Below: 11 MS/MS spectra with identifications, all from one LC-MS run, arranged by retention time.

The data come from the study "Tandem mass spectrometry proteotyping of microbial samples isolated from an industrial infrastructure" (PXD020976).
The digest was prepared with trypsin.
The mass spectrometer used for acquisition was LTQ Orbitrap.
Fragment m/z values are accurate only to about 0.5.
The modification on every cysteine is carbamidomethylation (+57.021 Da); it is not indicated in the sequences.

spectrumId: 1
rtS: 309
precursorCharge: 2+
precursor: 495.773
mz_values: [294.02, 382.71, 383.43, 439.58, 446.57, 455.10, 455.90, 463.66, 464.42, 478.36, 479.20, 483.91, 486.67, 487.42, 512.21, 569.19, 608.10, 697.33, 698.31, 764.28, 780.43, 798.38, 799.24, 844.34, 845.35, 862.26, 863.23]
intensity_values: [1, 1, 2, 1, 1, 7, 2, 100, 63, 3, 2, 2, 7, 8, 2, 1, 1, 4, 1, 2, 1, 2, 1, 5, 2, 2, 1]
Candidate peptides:
  LLREGQM[Oxidation]K	highly likely, 90%
Elemental formula: C41H75N13O13S
Intensity explained: 15%
Order not shown by the fragments: R3-E4, G5-Q6
Annotation:
* 294.02 = y2
* 486.67 = p-H2O(2+)
* 487.42 = p-NH3(2+)
* 512.21 = b4
* 697.33 = b6
* 698.31 = b6+i
* 764.28 = y6
* 844.34 = b7
* 845.35 = b7+i

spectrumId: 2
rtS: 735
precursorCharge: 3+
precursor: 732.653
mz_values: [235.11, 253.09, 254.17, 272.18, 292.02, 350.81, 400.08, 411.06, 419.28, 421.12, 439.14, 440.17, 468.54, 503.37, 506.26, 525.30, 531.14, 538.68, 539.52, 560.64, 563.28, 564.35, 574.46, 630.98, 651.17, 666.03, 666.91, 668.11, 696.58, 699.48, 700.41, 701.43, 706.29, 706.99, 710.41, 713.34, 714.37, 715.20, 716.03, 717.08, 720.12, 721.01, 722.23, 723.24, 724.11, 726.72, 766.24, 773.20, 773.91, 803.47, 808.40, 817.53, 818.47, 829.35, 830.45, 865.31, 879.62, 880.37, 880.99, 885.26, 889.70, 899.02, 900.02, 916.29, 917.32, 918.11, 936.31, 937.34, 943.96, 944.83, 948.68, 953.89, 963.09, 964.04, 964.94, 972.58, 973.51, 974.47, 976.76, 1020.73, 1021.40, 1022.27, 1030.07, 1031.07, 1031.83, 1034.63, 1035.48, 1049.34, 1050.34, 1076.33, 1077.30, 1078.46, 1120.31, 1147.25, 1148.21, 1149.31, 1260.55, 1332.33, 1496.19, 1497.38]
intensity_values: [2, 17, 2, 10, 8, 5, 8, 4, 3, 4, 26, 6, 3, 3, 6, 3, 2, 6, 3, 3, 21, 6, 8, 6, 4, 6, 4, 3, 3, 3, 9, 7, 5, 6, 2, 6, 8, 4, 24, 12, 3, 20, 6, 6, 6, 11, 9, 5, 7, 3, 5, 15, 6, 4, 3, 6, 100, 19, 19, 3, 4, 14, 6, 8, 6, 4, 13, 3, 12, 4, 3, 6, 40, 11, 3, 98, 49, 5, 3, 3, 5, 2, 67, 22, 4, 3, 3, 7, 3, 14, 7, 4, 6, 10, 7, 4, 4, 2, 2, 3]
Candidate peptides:
  HDGEPDDVALACSEHYQPR	almost certain, 99%
Elemental formula: C91H134N28O34S
Intensity explained: 58%
Order not shown by the fragments: P5-D6, P18-R19
Annotation:
* 235.11 = b2-H2O
* 253.09 = b2
* 272.18 = y2
* 400.08 = y3
* 439.14 = b4
* 440.17 = b4+i
* 525.30 = b10(2+)
* 563.28 = y4
* 564.35 = y4+i
* 651.17 = b6
* 700.41 = y5
* 716.03 = y12(2+)
* 726.72 = p-H2O(3+)
* 766.24 = b7
* 817.53 = b15(2+)
* 829.35 = y6
* 865.31 = b8
* 879.62 = y15(2+)
* 899.02 = b16(2+)
* 916.29 = y7
* 917.32 = y7+i
* 936.31 = b9
* 937.34 = b9+i
* 943.96 = y16(2+)
* 963.09 = b17(2+)
* 972.58 = y17(2+)
* 1030.07 = y18(2+)
* 1049.34 = b10
* 1050.34 = b10+i
* 1076.33 = y8
* 1077.30 = y8+i
* 1260.55 = y10

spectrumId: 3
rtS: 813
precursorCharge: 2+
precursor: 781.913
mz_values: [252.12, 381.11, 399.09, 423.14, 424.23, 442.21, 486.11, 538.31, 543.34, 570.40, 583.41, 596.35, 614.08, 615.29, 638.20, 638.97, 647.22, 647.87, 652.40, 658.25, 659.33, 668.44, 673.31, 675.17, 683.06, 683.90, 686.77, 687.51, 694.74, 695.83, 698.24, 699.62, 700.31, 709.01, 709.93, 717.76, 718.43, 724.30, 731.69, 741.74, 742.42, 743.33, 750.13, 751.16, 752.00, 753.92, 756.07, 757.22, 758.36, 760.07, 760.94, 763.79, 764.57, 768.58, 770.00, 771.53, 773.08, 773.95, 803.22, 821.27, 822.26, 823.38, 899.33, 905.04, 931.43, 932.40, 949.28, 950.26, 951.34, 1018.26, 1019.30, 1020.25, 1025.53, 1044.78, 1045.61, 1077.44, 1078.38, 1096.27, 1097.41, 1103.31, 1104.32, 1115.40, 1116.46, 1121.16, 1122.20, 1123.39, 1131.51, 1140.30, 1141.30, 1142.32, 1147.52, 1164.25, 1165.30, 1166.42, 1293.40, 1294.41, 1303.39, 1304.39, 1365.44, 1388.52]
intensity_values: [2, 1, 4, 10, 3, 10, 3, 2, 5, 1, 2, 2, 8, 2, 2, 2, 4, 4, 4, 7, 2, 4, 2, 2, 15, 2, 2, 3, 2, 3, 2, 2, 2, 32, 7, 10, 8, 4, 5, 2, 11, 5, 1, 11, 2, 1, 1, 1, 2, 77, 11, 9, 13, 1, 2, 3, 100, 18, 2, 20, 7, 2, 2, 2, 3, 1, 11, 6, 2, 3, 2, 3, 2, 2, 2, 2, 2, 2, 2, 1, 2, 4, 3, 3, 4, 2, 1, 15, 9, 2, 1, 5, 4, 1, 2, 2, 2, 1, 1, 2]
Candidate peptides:
  TPAESKKPWDYLK	almost certain, 99%
Elemental formula: C73H111N17O21
Intensity explained: 44%
Order not shown by the fragments: T1-P2, P8-D10, Y11-L12
Annotation:
* 252.12 = b3-H2O
* 399.09 = b4
* 423.14 = y3
* 424.23 = y3+i
* 486.11 = b5
* 614.08 = b6
* 647.22 = y10(2+)
* 683.06 = y11(2+)
* 709.01 = b12(2+)
* 742.42 = b7
* 743.33 = b7+i
* 773.08 = p-H2O(2+)
* 803.22 = y6-H2O
* 821.27 = y6
* 931.43 = y7-H2O
* 949.28 = y7
* 950.26 = y7+i
* 1077.44 = y8
* 1140.30 = b10
* 1141.30 = b10+i

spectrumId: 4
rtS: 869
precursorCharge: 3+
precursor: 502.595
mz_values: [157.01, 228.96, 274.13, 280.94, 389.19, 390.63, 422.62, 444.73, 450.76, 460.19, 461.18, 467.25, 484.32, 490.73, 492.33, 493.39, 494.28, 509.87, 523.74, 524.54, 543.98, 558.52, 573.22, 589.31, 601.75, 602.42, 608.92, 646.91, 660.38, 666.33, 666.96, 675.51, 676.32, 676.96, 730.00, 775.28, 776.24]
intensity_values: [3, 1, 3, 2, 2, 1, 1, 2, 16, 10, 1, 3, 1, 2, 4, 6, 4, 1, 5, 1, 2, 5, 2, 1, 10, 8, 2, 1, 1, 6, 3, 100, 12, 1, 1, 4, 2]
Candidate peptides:
  GVFSDGVDRLGGQAK	highly likely, 90%
Elemental formula: C64H104N20O22
Intensity explained: 70%
Order not shown by the fragments: G1-V2, D5-D8, G11-K15
Annotation:
* 157.01 = b2
* 389.19 = b8(2+)
* 450.76 = y13(3+)
* 460.19 = y5
* 461.18 = y5+i
* 467.25 = b9(2+)
* 523.74 = b10(2+)
* 558.52 = y11(2+)
* 573.22 = y6
* 601.75 = y12(2+)
* 666.33 = y13-H2O(2+)
* 675.51 = y13(2+)

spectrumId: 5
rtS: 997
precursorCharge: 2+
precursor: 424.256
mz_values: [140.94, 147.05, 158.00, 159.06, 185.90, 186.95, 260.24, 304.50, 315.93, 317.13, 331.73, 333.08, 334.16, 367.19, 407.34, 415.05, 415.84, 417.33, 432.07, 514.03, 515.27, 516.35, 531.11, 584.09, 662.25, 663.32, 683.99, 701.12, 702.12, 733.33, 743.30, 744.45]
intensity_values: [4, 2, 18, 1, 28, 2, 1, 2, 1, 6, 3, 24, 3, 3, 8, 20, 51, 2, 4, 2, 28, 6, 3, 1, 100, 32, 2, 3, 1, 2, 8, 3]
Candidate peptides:
  NAFVVGLK	almost certain, 99%
Elemental formula: C40H66N10O10
Intensity explained: 70%
Order not shown by the fragments: G6-L7
Annotation:
* 147.05 = y1
* 158.00 = a2
* 185.90 = b2
* 317.13 = y3
* 331.73 = y6(2+)
* 333.08 = b3
* 367.19 = y7(2+)
* 432.07 = b4
* 515.27 = y5
* 516.35 = y5+i
* 531.11 = b5
* 662.25 = y6
* 663.32 = y6+i
* 701.12 = b7
* 702.12 = b7+i
* 733.33 = y7

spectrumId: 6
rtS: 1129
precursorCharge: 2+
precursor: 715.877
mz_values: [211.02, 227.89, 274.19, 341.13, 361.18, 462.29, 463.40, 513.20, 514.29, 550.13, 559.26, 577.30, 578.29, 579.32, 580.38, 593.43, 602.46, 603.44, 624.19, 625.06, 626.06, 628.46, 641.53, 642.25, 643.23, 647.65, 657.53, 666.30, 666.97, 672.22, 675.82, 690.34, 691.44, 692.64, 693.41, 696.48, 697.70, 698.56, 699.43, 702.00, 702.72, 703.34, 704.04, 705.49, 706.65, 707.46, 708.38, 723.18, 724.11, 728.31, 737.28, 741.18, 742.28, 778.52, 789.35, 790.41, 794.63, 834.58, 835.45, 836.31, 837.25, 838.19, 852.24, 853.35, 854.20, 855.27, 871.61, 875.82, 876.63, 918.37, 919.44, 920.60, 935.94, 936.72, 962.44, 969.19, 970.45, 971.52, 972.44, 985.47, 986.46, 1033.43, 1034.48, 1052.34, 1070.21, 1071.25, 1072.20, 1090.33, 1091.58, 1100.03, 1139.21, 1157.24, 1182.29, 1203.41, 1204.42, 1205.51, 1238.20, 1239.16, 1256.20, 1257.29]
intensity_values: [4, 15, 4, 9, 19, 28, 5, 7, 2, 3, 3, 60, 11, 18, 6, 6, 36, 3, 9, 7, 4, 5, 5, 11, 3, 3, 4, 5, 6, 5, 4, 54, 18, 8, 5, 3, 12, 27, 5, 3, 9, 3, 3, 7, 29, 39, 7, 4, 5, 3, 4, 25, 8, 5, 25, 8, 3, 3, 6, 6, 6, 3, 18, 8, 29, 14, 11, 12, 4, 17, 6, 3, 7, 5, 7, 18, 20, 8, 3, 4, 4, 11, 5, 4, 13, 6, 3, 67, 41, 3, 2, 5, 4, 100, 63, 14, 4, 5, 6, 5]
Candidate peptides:
  VQIGDEVLDTSVR	almost certain, 99%
Elemental formula: C60H103N17O23
Intensity explained: 64%
Order not shown by the fragments: V1-Q2, V12-R13
Annotation:
* 211.02 = b2-NH3
* 227.89 = b2
* 274.19 = y2
* 341.13 = b3
* 361.18 = y3
* 462.29 = y4
* 463.40 = y4+i
* 513.20 = b5
* 514.29 = b5+i
* 577.30 = y5
* 578.29 = y5+i
* 602.46 = y11(2+)
* 624.19 = b6-H2O
* 642.25 = b6
* 643.23 = b6+i
* 672.22 = y6-H2O
* 690.34 = y6
* 691.44 = y6+i
* 706.65 = p-H2O(2+)
* 723.18 = b7-H2O
* 724.11 = b7-NH3
* 741.18 = b7
* 742.28 = b7+i
* 789.35 = y7
* 790.41 = y7+i
* 837.25 = b8-NH3
* 838.19 = b8-NH3+i
* 854.20 = b8
* 855.27 = b8+i
* 918.37 = y8
* 919.44 = y8+i
* 969.19 = b9
* 1033.43 = y9
* 1034.48 = y9+i
* 1052.34 = b10-H2O
* 1070.21 = b10
* 1071.25 = b10+i
* 1090.33 = y10
* 1157.24 = b11
* 1203.41 = y11
* 1204.42 = y11+i

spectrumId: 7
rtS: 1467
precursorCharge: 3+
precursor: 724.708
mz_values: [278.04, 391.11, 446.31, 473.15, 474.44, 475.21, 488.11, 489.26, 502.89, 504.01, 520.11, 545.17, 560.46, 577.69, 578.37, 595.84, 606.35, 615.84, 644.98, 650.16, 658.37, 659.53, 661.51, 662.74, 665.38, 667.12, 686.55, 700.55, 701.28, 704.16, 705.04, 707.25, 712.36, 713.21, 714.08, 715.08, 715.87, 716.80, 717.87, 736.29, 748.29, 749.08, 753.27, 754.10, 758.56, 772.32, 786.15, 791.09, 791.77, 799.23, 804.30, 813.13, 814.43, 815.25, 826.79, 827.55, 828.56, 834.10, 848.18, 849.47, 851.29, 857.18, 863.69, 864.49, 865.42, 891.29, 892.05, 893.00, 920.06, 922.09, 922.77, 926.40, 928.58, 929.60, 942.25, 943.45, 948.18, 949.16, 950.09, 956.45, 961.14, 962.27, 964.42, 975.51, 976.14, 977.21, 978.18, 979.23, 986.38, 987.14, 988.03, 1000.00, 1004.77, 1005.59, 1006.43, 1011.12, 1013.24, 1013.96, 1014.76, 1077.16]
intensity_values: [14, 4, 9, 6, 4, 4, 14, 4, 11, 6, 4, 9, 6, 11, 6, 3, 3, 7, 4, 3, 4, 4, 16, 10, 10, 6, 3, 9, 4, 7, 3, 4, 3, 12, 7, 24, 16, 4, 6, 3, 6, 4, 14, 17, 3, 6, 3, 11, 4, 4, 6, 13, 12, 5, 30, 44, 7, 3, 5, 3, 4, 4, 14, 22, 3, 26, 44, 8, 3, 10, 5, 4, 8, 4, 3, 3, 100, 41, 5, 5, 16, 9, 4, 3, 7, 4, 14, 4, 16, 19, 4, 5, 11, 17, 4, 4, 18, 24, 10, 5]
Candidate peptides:
  YNLEFALMADGVPVKDVYK	almost certain, 99%
Elemental formula: C101H154N22O29S
Intensity explained: 24%
Order not shown by the fragments: Y1-N2, A6-L7, M8-Y18
Annotation:
* 278.04 = b2
* 502.89 = y9(2+) or y14(3+)
* 520.11 = b4
* 661.51 = y12(2+)
* 753.27 = y14(2+)
* 826.79 = y15(2+)
* 851.29 = b7
* 891.29 = y16(2+)
* 948.18 = y17(2+)
* 1013.96 = b18(2+)

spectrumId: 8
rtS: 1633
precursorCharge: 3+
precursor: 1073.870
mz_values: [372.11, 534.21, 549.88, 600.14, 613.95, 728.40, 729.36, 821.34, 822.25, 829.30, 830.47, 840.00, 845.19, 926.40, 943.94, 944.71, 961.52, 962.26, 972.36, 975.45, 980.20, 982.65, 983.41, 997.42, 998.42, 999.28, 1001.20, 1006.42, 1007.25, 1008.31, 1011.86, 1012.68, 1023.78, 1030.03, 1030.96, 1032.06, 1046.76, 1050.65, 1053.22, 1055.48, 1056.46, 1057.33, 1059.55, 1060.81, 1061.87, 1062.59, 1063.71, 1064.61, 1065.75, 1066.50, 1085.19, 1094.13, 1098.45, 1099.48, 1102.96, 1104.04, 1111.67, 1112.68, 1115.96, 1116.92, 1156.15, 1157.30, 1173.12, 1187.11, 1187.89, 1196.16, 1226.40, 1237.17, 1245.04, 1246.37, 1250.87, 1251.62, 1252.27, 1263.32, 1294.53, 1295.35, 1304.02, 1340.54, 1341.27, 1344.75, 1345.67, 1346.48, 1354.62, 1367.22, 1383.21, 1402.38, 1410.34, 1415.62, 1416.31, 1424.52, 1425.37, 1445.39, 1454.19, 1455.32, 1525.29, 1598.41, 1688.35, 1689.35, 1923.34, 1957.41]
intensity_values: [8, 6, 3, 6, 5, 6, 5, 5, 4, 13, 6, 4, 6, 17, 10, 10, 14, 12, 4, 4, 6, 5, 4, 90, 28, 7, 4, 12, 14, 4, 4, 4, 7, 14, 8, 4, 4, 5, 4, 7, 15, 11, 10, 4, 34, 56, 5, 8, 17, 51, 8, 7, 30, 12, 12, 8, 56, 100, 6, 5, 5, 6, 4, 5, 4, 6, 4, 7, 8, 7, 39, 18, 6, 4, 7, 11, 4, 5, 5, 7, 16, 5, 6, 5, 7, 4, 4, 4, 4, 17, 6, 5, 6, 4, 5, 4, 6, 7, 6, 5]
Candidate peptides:
  AIAGSLTDQDIANLAAYYAAQTPATQNNPQK	almost certain, 99%
Elemental formula: C139H219N39O49
Intensity explained: 33%
Order not shown by the fragments: A1-G4, S5-D10, I11-N13, L14-Y18, P23-A24, P29-K31
Annotation:
* 372.11 = y3
* 600.14 = y5
* 728.40 = y6
* 829.30 = y7
* 830.47 = y7+i
* 926.40 = b18(2+)
* 962.26 = b19(2+)
* 972.36 = b10
* 975.45 = y18(2+)
* 997.42 = y9
* 998.42 = y9+i
* 1061.87 = b21(2+)
* 1098.45 = y10
* 1099.48 = y10+i
* 1102.96 = b22-H2O(2+)
* 1111.67 = b22(2+)
* 1196.16 = b24(2+)
* 1226.40 = y11
* 1424.52 = b28(2+)
* 1454.19 = y27(2+)

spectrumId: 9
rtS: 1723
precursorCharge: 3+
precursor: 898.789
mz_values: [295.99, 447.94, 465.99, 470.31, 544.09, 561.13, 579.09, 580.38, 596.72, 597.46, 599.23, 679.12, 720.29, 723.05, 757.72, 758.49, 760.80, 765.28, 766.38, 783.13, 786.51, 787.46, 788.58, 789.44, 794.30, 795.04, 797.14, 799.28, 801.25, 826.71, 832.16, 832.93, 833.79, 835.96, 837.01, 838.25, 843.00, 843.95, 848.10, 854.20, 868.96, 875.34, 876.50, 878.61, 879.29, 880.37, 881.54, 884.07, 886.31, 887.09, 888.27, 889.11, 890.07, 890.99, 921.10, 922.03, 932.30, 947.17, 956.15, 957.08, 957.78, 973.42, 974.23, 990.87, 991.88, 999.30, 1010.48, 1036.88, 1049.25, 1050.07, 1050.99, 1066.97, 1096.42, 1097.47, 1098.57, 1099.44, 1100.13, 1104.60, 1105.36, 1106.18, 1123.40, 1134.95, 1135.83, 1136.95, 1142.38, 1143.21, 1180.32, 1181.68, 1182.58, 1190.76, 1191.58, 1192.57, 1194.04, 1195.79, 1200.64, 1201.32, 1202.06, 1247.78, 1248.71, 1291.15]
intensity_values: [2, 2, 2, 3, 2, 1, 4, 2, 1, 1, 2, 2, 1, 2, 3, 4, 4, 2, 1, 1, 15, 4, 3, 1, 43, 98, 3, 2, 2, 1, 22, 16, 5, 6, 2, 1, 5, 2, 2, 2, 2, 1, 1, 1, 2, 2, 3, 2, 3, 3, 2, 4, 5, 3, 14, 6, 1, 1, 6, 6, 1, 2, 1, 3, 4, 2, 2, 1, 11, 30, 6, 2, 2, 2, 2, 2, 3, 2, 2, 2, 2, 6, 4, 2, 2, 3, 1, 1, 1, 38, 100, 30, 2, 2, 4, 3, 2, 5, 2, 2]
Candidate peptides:
  LSIPSVWAGVLGSACSVAPWHSEAGR	almost certain, 98%
Elemental formula: C120H184N34O35S
Intensity explained: 23%
Order not shown by the fragments: L1-S2, P4-V6, W7-A8, G9-L11, G12-R26
Annotation:
* 786.51 = y15(2+)
* 794.30 = y23(3+)
* 832.16 = y24(3+)
* 921.10 = y18(2+)
* 1049.25 = y20(2+)
* 1190.76 = y23(2+)
* 1247.78 = y24(2+)

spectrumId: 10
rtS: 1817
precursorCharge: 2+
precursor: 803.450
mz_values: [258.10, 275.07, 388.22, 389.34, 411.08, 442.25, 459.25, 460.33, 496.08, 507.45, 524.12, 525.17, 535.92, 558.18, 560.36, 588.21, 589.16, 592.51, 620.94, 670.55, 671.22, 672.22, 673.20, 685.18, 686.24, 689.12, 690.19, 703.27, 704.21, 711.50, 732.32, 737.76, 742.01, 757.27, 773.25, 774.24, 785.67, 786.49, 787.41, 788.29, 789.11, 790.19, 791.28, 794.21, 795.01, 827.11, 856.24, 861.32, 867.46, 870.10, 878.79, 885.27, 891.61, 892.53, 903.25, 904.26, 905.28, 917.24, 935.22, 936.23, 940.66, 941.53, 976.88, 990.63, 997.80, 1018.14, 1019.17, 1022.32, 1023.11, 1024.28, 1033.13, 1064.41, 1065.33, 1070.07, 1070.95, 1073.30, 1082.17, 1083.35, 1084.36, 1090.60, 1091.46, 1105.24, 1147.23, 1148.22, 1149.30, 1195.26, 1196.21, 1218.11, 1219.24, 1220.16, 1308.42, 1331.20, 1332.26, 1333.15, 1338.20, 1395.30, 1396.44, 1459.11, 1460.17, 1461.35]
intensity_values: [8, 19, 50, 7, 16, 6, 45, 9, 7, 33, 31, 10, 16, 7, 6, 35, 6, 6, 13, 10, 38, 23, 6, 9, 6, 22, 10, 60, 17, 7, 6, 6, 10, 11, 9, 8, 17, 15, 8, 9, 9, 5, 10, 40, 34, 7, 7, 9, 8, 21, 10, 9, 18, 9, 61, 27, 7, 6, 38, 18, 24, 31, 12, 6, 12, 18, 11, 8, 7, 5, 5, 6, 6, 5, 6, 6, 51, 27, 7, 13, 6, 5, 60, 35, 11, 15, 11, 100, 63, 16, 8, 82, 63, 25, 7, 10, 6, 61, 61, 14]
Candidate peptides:
  ALIILFMTDEALQK	almost certain, 99%
Elemental formula: C74H124N16O21S
Intensity explained: 40%
Order not shown by the fragments: A1-I3, M7-T8, Q13-K14
Annotation:
* 275.07 = y2
* 388.22 = y3
* 389.34 = y3+i
* 411.08 = b4
* 459.25 = y4
* 460.33 = y4+i
* 496.08 = a5
* 524.12 = b5
* 525.17 = b5+i
* 588.21 = y5
* 589.16 = y5+i
* 671.22 = b6
* 685.18 = y6-H2O
* 703.27 = y6
* 704.21 = y6+i
* 794.21 = p-H2O(2+)
* 885.27 = b8-H2O
* 903.25 = b8
* 904.26 = b8+i
* 917.24 = y8-H2O
* 935.22 = y8
* 936.23 = y8+i
* 1064.41 = y9-H2O
* 1082.17 = y9
* 1083.35 = y9+i
* 1147.23 = b10
* 1148.22 = b10+i
* 1195.26 = y10
* 1196.21 = y10+i
* 1308.42 = y11

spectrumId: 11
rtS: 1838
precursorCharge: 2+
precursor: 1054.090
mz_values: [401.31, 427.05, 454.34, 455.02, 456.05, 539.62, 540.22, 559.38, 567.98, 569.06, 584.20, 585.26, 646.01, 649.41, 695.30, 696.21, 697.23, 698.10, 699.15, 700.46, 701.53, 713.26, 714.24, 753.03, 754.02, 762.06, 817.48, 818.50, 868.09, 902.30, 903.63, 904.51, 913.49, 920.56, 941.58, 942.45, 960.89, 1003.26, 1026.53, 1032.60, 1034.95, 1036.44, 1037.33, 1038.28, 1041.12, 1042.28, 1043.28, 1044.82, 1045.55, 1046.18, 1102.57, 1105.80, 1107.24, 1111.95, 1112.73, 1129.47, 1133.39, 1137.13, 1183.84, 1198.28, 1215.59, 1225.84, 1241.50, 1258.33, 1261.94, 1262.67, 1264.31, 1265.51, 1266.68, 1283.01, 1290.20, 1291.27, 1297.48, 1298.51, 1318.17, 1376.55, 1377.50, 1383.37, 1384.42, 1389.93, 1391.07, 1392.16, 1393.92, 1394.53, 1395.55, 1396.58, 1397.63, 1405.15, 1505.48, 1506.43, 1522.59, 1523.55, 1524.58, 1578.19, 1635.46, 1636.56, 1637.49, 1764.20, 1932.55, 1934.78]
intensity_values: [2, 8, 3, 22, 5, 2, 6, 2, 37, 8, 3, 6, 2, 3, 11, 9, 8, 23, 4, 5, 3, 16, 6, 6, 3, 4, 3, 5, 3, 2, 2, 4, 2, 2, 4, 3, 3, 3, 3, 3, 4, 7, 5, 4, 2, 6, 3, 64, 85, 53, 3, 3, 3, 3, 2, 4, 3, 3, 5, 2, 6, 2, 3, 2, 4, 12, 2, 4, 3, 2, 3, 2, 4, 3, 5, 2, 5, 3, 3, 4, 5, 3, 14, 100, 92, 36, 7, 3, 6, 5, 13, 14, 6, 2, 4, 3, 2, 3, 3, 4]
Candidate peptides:
  QPFVIQPPASENVWLLLR	almost certain, 99%
Elemental formula: C100H155N25O25
Intensity explained: 49%
Order not shown by the fragments: Q1-I5, P8-A9, S10-E11, N12-V13, W14-L15, L16-R18
Annotation:
* 401.31 = y3
* 455.02 = b4-NH3
* 456.05 = b4-NH3+i
* 567.98 = b5-NH3
* 569.06 = b5-NH3+i
* 585.26 = b5
* 695.30 = b6-H2O
* 698.10 = y12(2+)
* 700.46 = y5
* 701.53 = y5+i
* 713.26 = b6
* 714.24 = b6+i
* 913.49 = y7
* 1044.82 = p-H2O(2+)
* 1129.47 = y9
* 1297.48 = y11
* 1298.51 = y11+i
* 1376.55 = y12-H2O
* 1377.50 = y12-NH3
* 1394.53 = y12
* 1395.55 = y12+i
* 1522.59 = y13
* 1523.55 = y13+i